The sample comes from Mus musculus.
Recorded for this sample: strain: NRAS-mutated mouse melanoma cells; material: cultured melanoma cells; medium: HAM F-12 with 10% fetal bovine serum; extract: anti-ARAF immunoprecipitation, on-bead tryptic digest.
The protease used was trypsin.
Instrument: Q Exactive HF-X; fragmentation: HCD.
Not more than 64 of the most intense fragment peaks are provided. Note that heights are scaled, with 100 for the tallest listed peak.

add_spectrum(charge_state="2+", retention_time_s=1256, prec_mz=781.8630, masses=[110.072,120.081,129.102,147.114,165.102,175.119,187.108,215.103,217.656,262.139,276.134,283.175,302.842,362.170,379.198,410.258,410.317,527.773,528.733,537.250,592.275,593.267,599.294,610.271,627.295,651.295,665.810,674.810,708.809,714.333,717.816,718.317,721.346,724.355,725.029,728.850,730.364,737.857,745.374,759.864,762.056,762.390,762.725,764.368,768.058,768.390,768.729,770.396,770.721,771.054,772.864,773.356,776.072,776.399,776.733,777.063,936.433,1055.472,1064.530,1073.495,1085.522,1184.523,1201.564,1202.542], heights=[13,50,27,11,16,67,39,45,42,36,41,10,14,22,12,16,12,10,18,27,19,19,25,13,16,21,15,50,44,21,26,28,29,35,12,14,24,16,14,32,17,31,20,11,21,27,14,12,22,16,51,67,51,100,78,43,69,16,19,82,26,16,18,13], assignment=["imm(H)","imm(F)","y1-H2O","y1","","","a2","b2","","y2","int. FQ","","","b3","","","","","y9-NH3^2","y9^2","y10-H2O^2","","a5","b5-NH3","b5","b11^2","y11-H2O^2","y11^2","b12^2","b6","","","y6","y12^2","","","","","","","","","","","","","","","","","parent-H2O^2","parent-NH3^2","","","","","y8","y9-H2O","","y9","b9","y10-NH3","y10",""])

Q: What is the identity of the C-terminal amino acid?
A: Lysine, written K.

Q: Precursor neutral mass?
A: The expression (m/z − 1.00728) × 2 evaluates to 1561.711 Da.

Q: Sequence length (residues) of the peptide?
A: It contains 13 residues.

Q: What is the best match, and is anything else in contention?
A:
1) DVFQHSQSRTDDK - high

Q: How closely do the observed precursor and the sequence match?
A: The calculated m/z is 781.8633, so the error is -0.4 ppm.